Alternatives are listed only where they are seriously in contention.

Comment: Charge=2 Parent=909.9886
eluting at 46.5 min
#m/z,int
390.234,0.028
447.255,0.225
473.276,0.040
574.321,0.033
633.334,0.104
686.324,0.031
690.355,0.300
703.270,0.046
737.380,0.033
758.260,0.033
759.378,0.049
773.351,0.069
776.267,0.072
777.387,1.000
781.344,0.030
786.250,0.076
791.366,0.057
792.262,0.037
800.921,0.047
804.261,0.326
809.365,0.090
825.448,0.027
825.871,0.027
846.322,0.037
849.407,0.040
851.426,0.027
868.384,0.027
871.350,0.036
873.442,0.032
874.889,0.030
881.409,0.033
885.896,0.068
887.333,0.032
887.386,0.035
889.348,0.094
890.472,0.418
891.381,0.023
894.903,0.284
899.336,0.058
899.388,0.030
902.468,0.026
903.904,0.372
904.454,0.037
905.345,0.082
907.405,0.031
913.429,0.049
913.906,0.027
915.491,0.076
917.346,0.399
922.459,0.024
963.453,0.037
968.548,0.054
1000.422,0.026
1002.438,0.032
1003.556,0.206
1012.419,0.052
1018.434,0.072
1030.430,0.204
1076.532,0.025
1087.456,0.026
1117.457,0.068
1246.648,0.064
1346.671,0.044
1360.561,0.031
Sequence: YPLVTYNPGVQINNVK - 90%
Modified residues: none | Elemental formula: C84H131N21O24 | Precursor error: -2.7 ppm | Explained intensity: 3% | Backbone bonds with an ion: 4 of 15 | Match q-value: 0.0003 | Measured neutral mass: 1817.963 Da | Order not fixed by the main ion series: Y1-V4, P8-K16
Explained peaks:
mz,ion
968.548,y9
473.276,b4
574.321,b5
737.380,b6
851.426,b7

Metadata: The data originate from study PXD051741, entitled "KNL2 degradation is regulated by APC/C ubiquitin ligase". Species: Arabidopsis thaliana. Experimental condition: extract: IgG bead affinity purification, in-gel tryptic digest. Protease: trypsin. Acquired on maXis.